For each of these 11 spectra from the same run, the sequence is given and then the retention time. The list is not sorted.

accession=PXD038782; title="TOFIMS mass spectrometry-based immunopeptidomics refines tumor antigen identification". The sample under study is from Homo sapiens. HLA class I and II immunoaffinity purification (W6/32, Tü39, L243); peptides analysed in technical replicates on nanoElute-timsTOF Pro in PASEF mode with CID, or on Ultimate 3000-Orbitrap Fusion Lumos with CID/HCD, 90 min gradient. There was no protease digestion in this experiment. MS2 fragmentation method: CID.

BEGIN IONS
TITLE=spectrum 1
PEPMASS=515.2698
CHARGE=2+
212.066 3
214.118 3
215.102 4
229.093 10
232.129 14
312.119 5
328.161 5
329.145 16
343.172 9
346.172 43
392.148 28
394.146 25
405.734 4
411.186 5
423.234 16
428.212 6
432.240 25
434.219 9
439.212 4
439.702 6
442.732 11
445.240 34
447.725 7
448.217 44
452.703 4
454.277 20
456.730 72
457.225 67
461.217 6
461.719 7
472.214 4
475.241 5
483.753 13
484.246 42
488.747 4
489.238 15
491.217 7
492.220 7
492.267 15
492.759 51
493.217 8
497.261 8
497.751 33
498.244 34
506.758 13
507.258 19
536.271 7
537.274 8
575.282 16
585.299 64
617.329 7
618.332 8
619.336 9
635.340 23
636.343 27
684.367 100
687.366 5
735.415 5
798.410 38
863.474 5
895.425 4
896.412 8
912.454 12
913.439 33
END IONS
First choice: DAREIVNNV (99%)
Matched peaks: y2-H2O at 214.12 | y2-NH3 at 215.10 | NN internal at 229.09 | y2 at 232.13 | y3-H2O at 328.16 | y3-NH3 at 329.15 | b3 at 343.17 | y3 at 346.17 | y4-NH3 at 428.21 | y4 at 445.24 | b8-H2O++ at 447.73 | b8-NH3++ at 448.22 | b8++ at 456.73 | b4 at 472.21 | precursor-NH3++ at 506.76 | b5 at 585.30 | b6 at 684.37 | y6 at 687.37 | b7 at 798.41 | b8-NH3 at 895.43 | b8 at 912.45
Further peaks fit a co-eluting peptide: VYTATVPEM[+15.9949] (2+), giving y3 at 392.15 | y4 at 491.22 | b5 at 536.27 | b6 at 635.34
RT: 40.1 min

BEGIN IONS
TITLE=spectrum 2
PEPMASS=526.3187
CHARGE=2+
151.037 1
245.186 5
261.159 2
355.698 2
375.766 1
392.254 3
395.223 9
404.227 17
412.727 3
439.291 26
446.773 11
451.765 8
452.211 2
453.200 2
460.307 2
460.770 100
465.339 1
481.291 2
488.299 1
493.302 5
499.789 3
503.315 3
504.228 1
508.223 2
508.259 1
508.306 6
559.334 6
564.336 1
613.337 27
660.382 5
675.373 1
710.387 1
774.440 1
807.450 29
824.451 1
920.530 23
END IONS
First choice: RFLAATFLL (99%)
Matched peaks: y2 at 245.19 | FL internal at 261.16 | y3 at 392.25 | b7-H2O++ at 395.22 | b7++ at 404.23 | b8-H2O++ at 451.77 | b8++ at 460.77 | b4 at 488.30 | y4 at 493.30 | b5 at 559.33 | y5 at 564.34 | b6 at 660.38 | b7 at 807.45 | b8 at 920.53
RT: 76.0 min

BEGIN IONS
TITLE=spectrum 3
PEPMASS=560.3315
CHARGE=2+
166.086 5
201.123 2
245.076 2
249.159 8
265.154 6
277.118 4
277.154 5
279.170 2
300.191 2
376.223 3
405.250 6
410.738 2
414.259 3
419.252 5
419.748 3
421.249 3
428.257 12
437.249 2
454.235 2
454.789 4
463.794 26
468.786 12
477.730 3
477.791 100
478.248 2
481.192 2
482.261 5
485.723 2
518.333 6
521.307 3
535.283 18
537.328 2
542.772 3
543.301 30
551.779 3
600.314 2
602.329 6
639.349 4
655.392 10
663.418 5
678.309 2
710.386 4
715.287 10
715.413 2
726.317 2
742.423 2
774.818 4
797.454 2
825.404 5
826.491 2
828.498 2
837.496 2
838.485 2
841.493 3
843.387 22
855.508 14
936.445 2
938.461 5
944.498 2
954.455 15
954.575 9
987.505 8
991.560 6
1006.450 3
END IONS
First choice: KYLLHSLVF (99%)
Matched peaks: y1 at 166.09 | SL internal at 201.12 | YL-CO internal at 249.16 | y2 at 265.15 | YL internal at 277.15 | SLV internal at 300.19 | b3 at 405.25 | b7-H2O++ at 419.25 | b7-NH3++ at 419.75 | b7++ at 428.26 | HSLV internal at 437.25 | b8-H2O++ at 468.79 | b8++ at 477.79 | b4 at 518.33 | y5 at 602.33 | b5 at 655.39 | y6 at 715.41 | b6 at 742.42 | y7 at 828.50 | b7-H2O at 837.50 | b7-NH3 at 838.49 | b7 at 855.51 | b8 at 954.58 | y8 at 991.56
RT: 56.0 min

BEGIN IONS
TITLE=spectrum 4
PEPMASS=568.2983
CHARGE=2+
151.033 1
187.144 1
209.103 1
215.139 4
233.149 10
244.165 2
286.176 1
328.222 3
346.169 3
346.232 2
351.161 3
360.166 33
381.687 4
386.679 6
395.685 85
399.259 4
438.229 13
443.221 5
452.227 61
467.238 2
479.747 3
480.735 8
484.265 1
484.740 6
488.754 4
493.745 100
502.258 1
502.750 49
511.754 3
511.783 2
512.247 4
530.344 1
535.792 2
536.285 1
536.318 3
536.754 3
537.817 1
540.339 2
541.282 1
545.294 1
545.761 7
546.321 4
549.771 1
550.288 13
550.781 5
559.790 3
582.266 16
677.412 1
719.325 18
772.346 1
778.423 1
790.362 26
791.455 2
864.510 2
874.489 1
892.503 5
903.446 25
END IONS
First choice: RYFDHALTL (99%)
Matched peaks: HA internal at 209.10 | y2-H2O at 215.14 | y2 at 233.15 | ALT internal at 286.18 | y3-H2O at 328.22 | y3 at 346.23 | b5-H2O++ at 351.16 | b5++ at 360.17 | b6-H2O++ at 386.68 | b6++ at 395.69 | y4-H2O at 399.26 | b7-H2O++ at 443.22 | b7++ at 452.23 | b3 at 467.24 | b8-H2O++ at 493.75 | b8++ at 502.75 | y5-H2O at 536.32 | precursor-NH3++ at 559.79 | b4 at 582.27 | b5 at 719.33 | b6-H2O at 772.35 | b6 at 790.36 | b7 at 903.45
Further peaks fit a co-eluting peptide: RILFFNTPK (2+), giving y2 at 244.17 | b4 at 530.34 | b5 at 677.41 | b6 at 791.46 | b7 at 892.50
RT: 49.1 min

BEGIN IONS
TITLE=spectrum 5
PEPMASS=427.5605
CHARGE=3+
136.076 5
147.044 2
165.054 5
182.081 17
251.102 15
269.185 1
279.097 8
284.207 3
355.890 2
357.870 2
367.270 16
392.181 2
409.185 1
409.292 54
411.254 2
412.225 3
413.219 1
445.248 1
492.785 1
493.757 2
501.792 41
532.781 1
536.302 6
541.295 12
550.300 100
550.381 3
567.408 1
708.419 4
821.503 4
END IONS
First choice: DYLKRFYLY (99%)
Matched peaks: Imm-Y at 136.08 | y1 at 182.08 | a2 at 251.10 | b2 at 279.10 | b3 at 392.18 | b6++ at 412.23 | y6++ at 445.25 | b7++ at 493.76 | y7++ at 501.79 | b8-H2O++ at 541.30 | b8++ at 550.30
RT: 60.7 min

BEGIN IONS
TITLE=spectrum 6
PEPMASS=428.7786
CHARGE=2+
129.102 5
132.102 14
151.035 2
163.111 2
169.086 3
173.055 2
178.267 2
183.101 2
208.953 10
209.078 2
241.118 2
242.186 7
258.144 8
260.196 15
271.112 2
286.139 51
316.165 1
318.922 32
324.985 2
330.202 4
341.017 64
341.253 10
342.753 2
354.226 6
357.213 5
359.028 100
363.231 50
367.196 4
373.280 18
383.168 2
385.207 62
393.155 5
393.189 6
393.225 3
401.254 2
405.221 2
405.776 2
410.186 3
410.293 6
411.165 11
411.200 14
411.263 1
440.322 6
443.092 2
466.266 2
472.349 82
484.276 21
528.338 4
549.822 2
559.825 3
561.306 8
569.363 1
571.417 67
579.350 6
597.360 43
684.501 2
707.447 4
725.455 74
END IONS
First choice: DGLVVLKI (99%)
Matched peaks: y1 at 132.10 | b2 at 173.06 | y2-H2O at 242.19 | a3 at 258.14 | y2 at 260.20 | b3 at 286.14 | VLK internal at 341.25 | y6++ at 342.75 | b7-H2O++ at 354.23 | a4 at 357.21 | b7++ at 363.23 | b4-H2O at 367.20 | y3 at 373.28 | b4 at 385.21 | VVLK internal at 440.32 | b5-H2O at 466.27 | y4 at 472.35 | b5 at 484.28 | a6 at 569.36 | y5 at 571.42 | b6-H2O at 579.35 | b6 at 597.36 | y6 at 684.50 | b7-H2O at 707.45 | b7 at 725.46
RT: 65.5 min

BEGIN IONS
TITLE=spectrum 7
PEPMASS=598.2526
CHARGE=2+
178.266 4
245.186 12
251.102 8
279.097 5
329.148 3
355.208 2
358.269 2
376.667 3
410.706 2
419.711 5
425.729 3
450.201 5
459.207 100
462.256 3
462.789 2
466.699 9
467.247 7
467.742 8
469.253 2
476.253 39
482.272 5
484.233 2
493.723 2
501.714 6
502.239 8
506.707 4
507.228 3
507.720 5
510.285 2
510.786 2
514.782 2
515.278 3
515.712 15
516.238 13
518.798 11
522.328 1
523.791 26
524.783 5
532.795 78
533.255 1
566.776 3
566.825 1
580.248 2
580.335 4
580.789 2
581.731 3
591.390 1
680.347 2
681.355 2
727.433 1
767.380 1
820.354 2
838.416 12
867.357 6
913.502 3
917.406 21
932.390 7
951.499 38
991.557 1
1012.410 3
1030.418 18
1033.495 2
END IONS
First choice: DYPSKM[+15.9949]EYF (99%)
Matched peaks: a2 at 251.10 | b2 at 279.10 | y2 at 329.15 | y7-H2O++ at 450.20 | y7++ at 459.21 | YPSK internal at 476.25 | b8-H2O++ at 506.71 | b8++ at 515.71 | y6 at 820.35 | b7 at 867.36 | y7 at 917.41 | b8-H2O at 1012.41 | b8 at 1030.42
Further peaks fit a co-eluting peptide: TPRNPNSAILL (2+), giving y2 at 245.19 | b3 at 355.21 | y3 at 358.27 | b4 at 469.25 | b6 at 680.35 | y7 at 727.43 | b7 at 767.38 | b8 at 838.42 | b9 at 951.50
RT: 45.2 min

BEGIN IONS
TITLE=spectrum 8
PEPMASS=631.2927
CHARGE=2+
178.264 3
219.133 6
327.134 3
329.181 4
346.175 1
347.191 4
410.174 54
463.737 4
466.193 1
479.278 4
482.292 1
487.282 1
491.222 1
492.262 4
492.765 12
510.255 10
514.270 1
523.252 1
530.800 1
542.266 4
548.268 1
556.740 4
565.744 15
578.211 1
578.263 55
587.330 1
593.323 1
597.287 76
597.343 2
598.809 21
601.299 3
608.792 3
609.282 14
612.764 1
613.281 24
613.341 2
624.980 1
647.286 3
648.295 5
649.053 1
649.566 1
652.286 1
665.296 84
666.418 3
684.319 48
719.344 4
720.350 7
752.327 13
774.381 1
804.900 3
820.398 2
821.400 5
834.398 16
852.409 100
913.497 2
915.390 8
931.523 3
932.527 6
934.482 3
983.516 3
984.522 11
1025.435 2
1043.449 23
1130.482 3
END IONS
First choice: VYM[+15.9949]PASSYQSL (99%)
Matched peaks: y2 at 219.13 | y3-H2O at 329.18 | b3-CH4SO at 346.18 | y3 at 347.19 | b3 at 410.17 | SSYQ internal at 466.19 | y4 at 510.26 | b5 at 578.26 | y5 at 597.29 | b6-CH4SO at 601.30 | b6-H2O at 647.29 | b6 at 665.30 | y6 at 684.32 | b7 at 752.33 | y8-H2O at 834.40 | y8 at 852.41 | b8 at 915.39 | b9-H2O at 1025.44 | b9 at 1043.45 | b10 at 1130.48
RT: 51.8 min

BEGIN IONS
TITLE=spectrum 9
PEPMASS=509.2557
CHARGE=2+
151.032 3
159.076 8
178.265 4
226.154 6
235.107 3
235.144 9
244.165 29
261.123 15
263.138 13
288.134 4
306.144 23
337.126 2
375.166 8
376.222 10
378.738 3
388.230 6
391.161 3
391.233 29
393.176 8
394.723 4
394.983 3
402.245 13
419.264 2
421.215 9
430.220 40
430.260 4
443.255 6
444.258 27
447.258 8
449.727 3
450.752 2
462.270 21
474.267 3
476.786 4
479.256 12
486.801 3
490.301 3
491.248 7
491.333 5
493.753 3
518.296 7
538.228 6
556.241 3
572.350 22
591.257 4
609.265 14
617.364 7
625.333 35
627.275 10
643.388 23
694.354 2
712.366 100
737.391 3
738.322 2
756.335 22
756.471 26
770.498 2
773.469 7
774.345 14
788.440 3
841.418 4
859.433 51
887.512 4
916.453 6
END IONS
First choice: TGFSYAFPK (99%)
Matched peaks: b2 at 159.08 | y2-H2O at 226.15 | FS internal at 235.11 | y2 at 244.17 | b3-H2O at 288.13 | b3 at 306.14 | b4-H2O at 375.17 | y3 at 391.23 | b4 at 393.18 | y7-H2O++ at 421.22 | y7++ at 430.22 | y4-H2O at 444.26 | y8-H2O++ at 449.73 | y4 at 462.27 | b5-H2O at 538.23 | b5 at 556.24 | b6-H2O at 609.27 | y5 at 625.33 | b6 at 627.28 | y6-H2O at 694.35 | y6 at 712.37 | b7-H2O at 756.34 | b7 at 774.35 | y7-H2O at 841.42 | y7 at 859.43 | y8 at 916.45
Further peaks fit a co-eluting peptide: VYLAAVNRL (2+), giving b2 at 263.14 | b3 at 376.22 | y3 at 402.25 | b4 at 447.26 | b5 at 518.30 | y5 at 572.35 | b6 at 617.36 | y6 at 643.39 | y7 at 756.47 | b8 at 887.51
RT: 50.6 min

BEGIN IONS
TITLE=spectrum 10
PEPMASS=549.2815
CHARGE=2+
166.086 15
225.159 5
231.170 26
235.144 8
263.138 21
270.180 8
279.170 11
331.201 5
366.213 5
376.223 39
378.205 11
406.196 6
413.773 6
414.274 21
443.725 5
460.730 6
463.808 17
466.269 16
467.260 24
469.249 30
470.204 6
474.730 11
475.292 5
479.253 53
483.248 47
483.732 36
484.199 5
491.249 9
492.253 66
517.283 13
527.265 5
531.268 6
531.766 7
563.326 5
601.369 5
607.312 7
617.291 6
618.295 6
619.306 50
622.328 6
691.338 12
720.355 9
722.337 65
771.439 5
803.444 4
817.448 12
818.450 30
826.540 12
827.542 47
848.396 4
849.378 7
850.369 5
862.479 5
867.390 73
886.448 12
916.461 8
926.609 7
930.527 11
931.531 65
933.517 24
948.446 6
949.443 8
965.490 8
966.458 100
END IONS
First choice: VYIDQTM[+15.9949]VL (99%)
Matched peaks: y2 at 231.17 | a2 at 235.14 | b2 at 263.14 | b3 at 376.22 | y3 at 378.21 | y4 at 479.25 | b4 at 491.25 | precursor-CH4SO++ at 517.28 | y5 at 607.31 | b5 at 619.31 | b6 at 720.36 | y6 at 722.34 | b7-H2O at 849.38 | b7-NH3 at 850.37 | b7 at 867.39 | b8-H2O at 948.45 | b8 at 966.46
RT: 60.9 min

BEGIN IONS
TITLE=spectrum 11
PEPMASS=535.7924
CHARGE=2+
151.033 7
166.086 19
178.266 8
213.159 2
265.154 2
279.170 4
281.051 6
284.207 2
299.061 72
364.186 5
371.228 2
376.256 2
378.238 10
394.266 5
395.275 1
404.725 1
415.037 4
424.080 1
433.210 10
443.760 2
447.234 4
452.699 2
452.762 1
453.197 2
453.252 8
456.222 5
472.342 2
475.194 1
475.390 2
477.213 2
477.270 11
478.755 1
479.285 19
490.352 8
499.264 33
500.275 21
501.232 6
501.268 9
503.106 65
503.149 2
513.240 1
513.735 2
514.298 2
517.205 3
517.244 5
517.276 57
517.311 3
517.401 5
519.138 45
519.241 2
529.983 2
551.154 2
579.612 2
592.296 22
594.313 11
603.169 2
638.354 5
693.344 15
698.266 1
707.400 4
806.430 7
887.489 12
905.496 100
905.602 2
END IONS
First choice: SYILDTLVF (99%)
Matched peaks: y1 at 166.09 | y2 at 265.15 | b3 at 364.19 | y3 at 378.24 | b4 at 477.27 | y4 at 479.29 | b5 at 592.30 | y5 at 594.31 | b6 at 693.34 | y6 at 707.40 | b7 at 806.43 | b8-H2O at 887.49 | b8 at 905.50
RT: 92.1 min